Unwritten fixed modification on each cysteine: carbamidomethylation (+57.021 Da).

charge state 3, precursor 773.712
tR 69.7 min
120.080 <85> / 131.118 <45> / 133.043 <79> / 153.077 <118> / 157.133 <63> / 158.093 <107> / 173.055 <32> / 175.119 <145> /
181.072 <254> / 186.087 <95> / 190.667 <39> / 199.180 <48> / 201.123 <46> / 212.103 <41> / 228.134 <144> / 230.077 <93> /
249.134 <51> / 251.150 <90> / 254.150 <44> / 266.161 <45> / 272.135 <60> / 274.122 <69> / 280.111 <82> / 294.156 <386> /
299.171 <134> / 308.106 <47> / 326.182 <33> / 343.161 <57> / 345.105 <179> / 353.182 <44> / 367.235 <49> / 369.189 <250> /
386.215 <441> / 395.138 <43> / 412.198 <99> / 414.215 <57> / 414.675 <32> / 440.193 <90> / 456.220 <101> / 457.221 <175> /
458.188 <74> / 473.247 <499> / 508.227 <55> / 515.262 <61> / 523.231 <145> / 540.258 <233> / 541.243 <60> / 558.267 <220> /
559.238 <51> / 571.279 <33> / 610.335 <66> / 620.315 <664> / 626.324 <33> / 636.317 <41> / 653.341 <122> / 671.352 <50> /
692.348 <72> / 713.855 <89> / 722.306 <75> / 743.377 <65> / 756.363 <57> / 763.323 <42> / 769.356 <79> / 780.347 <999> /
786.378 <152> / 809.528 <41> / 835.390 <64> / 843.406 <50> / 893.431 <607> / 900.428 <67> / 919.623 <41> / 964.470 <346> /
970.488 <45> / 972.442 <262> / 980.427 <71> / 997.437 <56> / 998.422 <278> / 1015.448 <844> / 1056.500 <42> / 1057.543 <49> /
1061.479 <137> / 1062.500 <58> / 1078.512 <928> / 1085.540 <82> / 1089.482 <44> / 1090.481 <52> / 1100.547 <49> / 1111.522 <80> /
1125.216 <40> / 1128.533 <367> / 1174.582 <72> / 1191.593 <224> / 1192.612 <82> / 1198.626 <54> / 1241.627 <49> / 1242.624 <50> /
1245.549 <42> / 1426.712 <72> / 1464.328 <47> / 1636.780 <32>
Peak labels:
120.08,immonium F
133.04,immonium C(cam)
153.08,a1
158.09,y1-NH3
173.06,DG internal
175.12,y1
181.07,b1
186.09,NA internal
212.10,PN internal
228.13,IN internal
230.08,DGG internal
266.16,a2
272.14,y2-NH3
274.12,LC internal
280.11,CF-CO internal
294.16,b2
299.17,INA internal
308.11,CF internal
343.16,LDGG internal
345.11,DGGD internal
369.19,y3-NH3
386.22,y3
395.14,CFS internal
456.22,y4-NH3
457.22,b3
473.25,y4
508.23,b9^2
540.26,b4-H2O
558.27,b4
620.32,y5
653.34,b5-H2O
671.35,b5
713.86,b13^2
763.32,y6-NH3
780.35,y6
786.38,b6
843.41,b7
893.43,y7
900.43,b8
964.47,y8
997.44,b9-H2O
1015.45,b9
1061.48,y9-NH3
1078.51,y9
1128.53,b10
1191.59,y10
1241.63,b11
1242.62,b11+i
Leading candidate: [Carbamyl]-HLYTLDGGDIINALCFSPNR
How sure: confident, 99%
Close rivals: -
Molecular formula: C101H155N29O32S
Calculated monoisotopic mass: 2318.1114 Da
Share of listed intensity explained: 75%
Bond coverage: 18 of 19
Protein's organism: Homo sapiens
Observed mass: 2318.114 Da

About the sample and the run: Biological source: Homo sapiens. Recorded for this sample: clinical group: histologically normal; time: adult; material: monocytes; extract: basic reversed-phase peptide fractionation; method: basic reversed-phase fractionation, LTQ Orbitrap Elite; fraction: 02. Enzyme used for proteolysis: trypsin. Fragmentation was carried out by HCD.